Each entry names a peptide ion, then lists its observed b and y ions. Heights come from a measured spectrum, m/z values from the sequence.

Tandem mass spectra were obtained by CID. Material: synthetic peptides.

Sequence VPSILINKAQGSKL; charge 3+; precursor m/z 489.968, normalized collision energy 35
174.118 / 1 <y3++>,
197.128 / 10 <b2+>,
260.197 / 2 <y2+>,
284.160 / 3 <b3+>,
302.177 / 3 <y6++>,
347.229 / 1 <y3+>,
366.224 / 1 <y7++>,
397.245 / 6 <b4+>,
404.250 / 8 <y4+>,
423.246 / 13 <y8++>,
433.279 / 11 <b8++>,
468.797 / 6 <b9++>,
479.788 / 19 <y9++>,
510.329 / 5 <b5+>,
532.309 / 5 <y5+>,
536.330 / 82 <y10++>,
561.338 / 3 <b11++>,
592.872 / 25 <y11++>,
603.346 / 6 <y6+>,
623.413 / 3 <b6+>,
636.388 / 67 <y12++>,
668.901 / 13 <b13++>,
684.914 / 100 <y13++>,
731.441 / 1 <y7+>,
737.456 / 2 <b7+>,
845.484 / 3 <y8+>,
865.551 / 2 <b8+>,
936.588 / 1 <b9+>,
958.568 / 1 <y9+>,
1064.646 / 1 <b10+>,
1071.652 / 1 <y10+>,
1121.668 / 1 <b11+>,
1184.736 / 1 <y11+>,
1208.700 / 1 <b12+>

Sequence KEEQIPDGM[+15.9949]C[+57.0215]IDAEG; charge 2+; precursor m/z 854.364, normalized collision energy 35
258.145 / 1 <b2+>,
276.119 / 1 <y3+>,
387.187 / 2 <b3+>,
391.146 / 2 <y4+>,
449.219 / 1 <b8++>,
504.230 / 1 <y5+>,
515.246 / 3 <b4+>,
602.752 / 1 <b10++>,
628.330 / 90 <b5+>,
659.294 / 3 <b11++>,
664.261 / 3 <y6+>,
716.808 / 4 <b12++>,
725.383 / 3 <b6+>,
752.326 / 13 <b13++>,
811.296 / 1 <y7+>,
816.848 / 40 <b14++>,
840.410 / 5 <b7+>,
868.318 / 2 <y8+>,
897.431 / 1 <b8+>,
983.344 / 1 <y9+>,
1044.467 / 5 <b9+>,
1080.397 / 100 <y10+>,
1193.481 / 5 <y11+>,
1204.497 / 1 <b10+>,
1317.581 / 8 <b11+>,
1321.540 / 1 <y12+>,
1432.608 / 2 <b12+>,
1450.583 / 1 <y13+>,
1503.645 / 2 <b13+>

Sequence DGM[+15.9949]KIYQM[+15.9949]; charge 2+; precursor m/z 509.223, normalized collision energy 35
166.053 / 34 <y1+>,
173.056 / 1 <b2+>,
281.139 / 1 <b5++>,
294.112 / 46 <y2+>,
320.091 / 14 <b3+>,
362.670 / 1 <b6++>,
423.198 / 24 <y6++>,
426.700 / 6 <b7++>,
448.186 / 26 <b4+>,
451.709 / 13 <y7++>,
457.175 / 93 <y3+>,
561.270 / 68 <b5+>,
570.259 / 22 <y4+>,
698.354 / 41 <y5+>,
724.333 / 79 <b6+>,
845.390 / 3 <y6+>,
852.392 / 100 <b7+>,
902.411 / 1 <y7+>

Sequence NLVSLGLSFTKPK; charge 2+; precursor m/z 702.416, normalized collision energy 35
228.134 / 10 <b2+>,
244.166 / 24 <y2+>,
327.203 / 22 <b3+>,
354.208 / 3 <y6++>,
372.261 / 11 <y3+>,
414.235 / 6 <b4+>,
439.261 / 4 <y8++>,
473.308 / 10 <y4+>,
495.803 / 2 <y9++>,
527.319 / 6 <b5+>,
539.319 / 16 <y10++>,
584.340 / 8 <b6+>,
588.853 / 68 <y11++>,
620.377 / 20 <y5+>,
629.364 / 10 <b12++>,
645.395 / 14 <y12++>,
697.424 / 1 <b7+>,
707.409 / 5 <y6+>,
784.456 / 5 <b8+>,
820.493 / 15 <y7+>,
877.514 / 85 <y8+>,
931.525 / 20 <b9+>,
990.598 / 25 <y9+>,
1032.572 / 13 <b10+>,
1077.630 / 100 <y10+>,
1160.667 / 21 <b11+>,
1176.699 / 33 <y11+>,
1257.720 / 8 <b12+>,
1289.783 / 1 <y12+>

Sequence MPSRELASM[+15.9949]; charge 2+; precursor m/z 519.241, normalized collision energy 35
166.053 / 32 <y1+>,
229.101 / 5 <b2+>,
253.085 / 50 <y2+>,
301.142 / 6 <b5++>,
316.133 / 3 <b3+>,
324.122 / 31 <y3+>,
357.684 / 1 <b6++>,
361.679 / 1 <y6++>,
393.202 / 4 <b7++>,
405.195 / 3 <y7++>,
436.718 / 18 <b8++>,
437.206 / 18 <y4+>,
453.721 / 100 <y8++>,
472.234 / 8 <b4+>,
566.249 / 3 <y5+>,
601.276 / 9 <b5+>,
714.360 / 64 <b6+>,
722.350 / 3 <y6+>,
785.397 / 93 <b7+>,
809.382 / 20 <y7+>,
872.429 / 52 <b8+>,
906.435 / 44 <y8+>

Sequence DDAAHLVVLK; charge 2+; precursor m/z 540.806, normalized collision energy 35
231.061 / 16 <b2+>,
260.197 / 16 <y2+>,
286.213 / 2 <y5++>,
302.098 / 32 <b3+>,
312.143 / 2 <b6++>,
354.742 / 29 <y6++>,
359.265 / 21 <y3+>,
361.677 / 1 <b7++>,
373.135 / 10 <b4+>,
390.261 / 12 <y7++>,
411.211 / 1 <b8++>,
425.779 / 100 <y8++>,
458.334 / 23 <y4+>,
467.753 / 1 <b9++>,
483.293 / 55 <y9++>,
510.194 / 20 <b5+>,
571.418 / 41 <y5+>,
623.278 / 23 <b6+>,
708.477 / 74 <y6+>,
722.347 / 31 <b7+>,
779.514 / 32 <y7+>,
821.415 / 45 <b8+>,
850.551 / 12 <y8+>,
934.499 / 36 <b9+>,
965.578 / 1 <y9+>

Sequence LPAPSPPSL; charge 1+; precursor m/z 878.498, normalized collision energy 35
282.181 / 1 <b3+>,
316.187 / 6 <y3+>,
379.234 / 1 <b4+>,
413.239 / 100 <y4+>,
466.266 / 5 <b5+>,
500.271 / 4 <y5+>,
563.319 / 2 <b6+>,
597.324 / 39 <y6+>,
660.372 / 1 <b7+>,
668.361 / 16 <y7+>,
747.404 / 6 <b8+>,
765.414 / 14 <y8+>

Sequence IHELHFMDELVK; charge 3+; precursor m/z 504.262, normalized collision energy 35
147.113 / 2 <y1+>,
190.600 / 1 <b3++>,
246.181 / 4 <y2+>,
247.142 / 1 <b4++>,
251.150 / 41 <b2+>,
315.672 / 30 <b5++>,
359.265 / 6 <y3+>,
367.691 / 1 <y6++>,
380.193 / 21 <b3+>,
389.206 / 21 <b6++>,
441.225 / 26 <y7++>,
454.726 / 8 <b7++>,
488.308 / 15 <y4+>,
509.755 / 13 <y8++>,
512.239 / 12 <b8++>,
566.297 / 32 <y9++>,
576.761 / 39 <b9++>,
603.335 / 29 <y5+>,
630.818 / 100 <y10++>,
633.303 / 45 <b10++>,
682.837 / 9 <b11++>,
699.348 / 85 <y11++>,
734.375 / 37 <y6+>,
777.404 / 3 <b6+>,
881.444 / 31 <y7+>,
908.445 / 1 <b7+>,
1018.503 / 2 <y8+>,
1023.472 / 1 <b8+>,
1131.587 / 2 <y9+>,
1152.514 / 3 <b9+>,
1265.598 / 2 <b10+>

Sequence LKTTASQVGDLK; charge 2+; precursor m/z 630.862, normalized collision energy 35
242.186 / 27 <b2+>,
260.197 / 29 <y2+>,
330.190 / 1 <y6++>,
343.234 / 6 <b3+>,
373.706 / 1 <y7++>,
375.224 / 1 <y3+>,
409.224 / 1 <y8++>,
415.243 / 1 <b8++>,
432.245 / 9 <y4+>,
443.753 / 1 <b9++>,
444.282 / 3 <b4+>,
501.267 / 1 <b10++>,
510.272 / 1 <y10++>,
515.319 / 8 <b5+>,
531.314 / 8 <y5+>,
557.809 / 1 <b11++>,
574.320 / 15 <y11++>,
602.351 / 5 <b6+>,
659.372 / 3 <y6+>,
730.409 / 4 <b7+>,
746.404 / 28 <y7+>,
817.441 / 17 <y8+>,
829.478 / 8 <b8+>,
886.499 / 5 <b9+>,
918.489 / 32 <y9+>,
1001.526 / 73 <b10+>,
1019.537 / 100 <y10+>,
1114.610 / 13 <b11+>,
1147.632 / 1 <y11+>

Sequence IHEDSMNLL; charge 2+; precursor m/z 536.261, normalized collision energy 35
245.186 / 8 <y2+>,
248.114 / 1 <b4++>,
251.150 / 1 <b2+>,
357.150 / 1 <b6++>,
359.229 / 3 <y3+>,
380.193 / 1 <b3+>,
414.171 / 9 <b7++>,
470.713 / 100 <b8++>,
479.719 / 8 <y8++>,
490.269 / 2 <y4+>,
495.220 / 3 <b4+>,
577.301 / 1 <y5+>,
582.252 / 2 <b5+>,
692.328 / 1 <y6+>,
713.292 / 7 <b6+>,
821.371 / 1 <y7+>,
827.335 / 34 <b7+>,
940.419 / 23 <b8+>,
958.430 / 1 <y8+>

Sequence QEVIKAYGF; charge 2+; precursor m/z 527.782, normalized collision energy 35
166.086 / 8 <y1+>,
293.155 / 1 <y5++>,
299.682 / 1 <b5++>,
335.200 / 1 <b6++>,
349.697 / 1 <y6++>,
357.177 / 5 <b3+>,
445.243 / 9 <b8++>,
457.208 / 9 <y4+>,
463.753 / 1 <y8++>,
470.261 / 2 <b4+>,
585.303 / 100 <y5+>,
598.356 / 1 <b5+>,
669.393 / 1 <b6+>,
698.387 / 36 <y6+>,
797.456 / 34 <y7+>,
832.456 / 3 <b7+>,
889.478 / 2 <b8+>,
926.498 / 1 <y8+>

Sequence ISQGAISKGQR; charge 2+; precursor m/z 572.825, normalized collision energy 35
175.119 / 4 <y1+>,
201.123 / 2 <b2+>,
288.167 / 1 <y5++>,
303.178 / 2 <y2+>,
329.182 / 3 <b3+>,
360.199 / 25 <y3+>,
380.227 / 2 <y7++>,
386.203 / 2 <b4+>,
393.229 / 1 <b8++>,
408.738 / 11 <y8++>,
457.241 / 10 <b5+>,
472.767 / 32 <y9++>,
488.294 / 19 <y4+>,
516.283 / 100 <y10++>,
575.326 / 2 <y5+>,
657.357 / 2 <b7+>,
688.410 / 43 <y6+>,
759.447 / 14 <y7+>,
785.452 / 2 <b8+>,
816.469 / 59 <y8+>,
842.473 / 2 <b9+>,
944.527 / 9 <y9+>,
970.532 / 8 <b10+>,
1031.559 / 3 <y10+>

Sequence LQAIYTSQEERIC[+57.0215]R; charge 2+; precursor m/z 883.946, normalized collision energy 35
242.150 / 1 <b2+>,
313.187 / 81 <b3+>,
335.150 / 18 <y2+>,
426.271 / 12 <b4+>,
448.234 / 66 <y3+>,
495.743 / 6 <y7++>,
539.259 / 13 <y8++>,
589.334 / 20 <b5+>,
589.783 / 20 <y9++>,
604.335 / 72 <y4+>,
660.333 / 2 <b11++>,
671.314 / 29 <y10++>,
690.382 / 6 <b6+>,
727.856 / 28 <y11++>,
733.377 / 83 <y5+>,
763.375 / 54 <y12++>,
777.414 / 8 <b7+>,
827.404 / 29 <y13++>,
862.420 / 100 <y6+>,
905.473 / 6 <b8+>,
990.479 / 9 <y7+>,
1034.515 / 15 <b9+>,
1077.511 / 17 <y8+>,
1163.558 / 31 <b10+>,
1178.558 / 17 <y9+>,
1319.659 / 32 <b11+>,
1341.622 / 19 <y10+>,
1432.743 / 24 <b12+>,
1454.706 / 3 <y11+>,
1525.743 / 6 <y12+>,
1592.774 / 35 <b13+>

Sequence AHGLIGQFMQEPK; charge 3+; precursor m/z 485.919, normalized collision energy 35
147.113 / 1 <y1+>,
187.108 / 1 <y3++>,
190.108 / 1 <b4++>,
209.103 / 2 <b2+>,
244.166 / 19 <y2+>,
246.650 / 1 <b5++>,
251.137 / 4 <y4++>,
266.125 / 1 <b3+>,
275.161 / 2 <b6++>,
316.657 / 43 <y5++>,
339.190 / 39 <b7++>,
373.208 / 13 <y3+>,
379.209 / 4 <b4+>,
390.191 / 100 <y6++>,
412.724 / 51 <b8++>,
454.221 / 11 <y7++>,
478.245 / 29 <b9++>,
492.293 / 19 <b5+>,
501.267 / 56 <y4+>,
539.273 / 1 <y9++>,
542.274 / 20 <b10++>,
549.314 / 12 <b6+>,
595.816 / 1 <y10++>,
606.795 / 19 <b11++>,
624.326 / 2 <y11++>,
632.307 / 81 <y5+>,
655.322 / 4 <b12++>,
677.373 / 57 <b7+>,
692.856 / 1 <y12++>,
779.376 / 85 <y6+>,
824.441 / 20 <b8+>,
907.434 / 1 <y7+>,
955.482 / 2 <b9+>,
964.456 / 1 <y8+>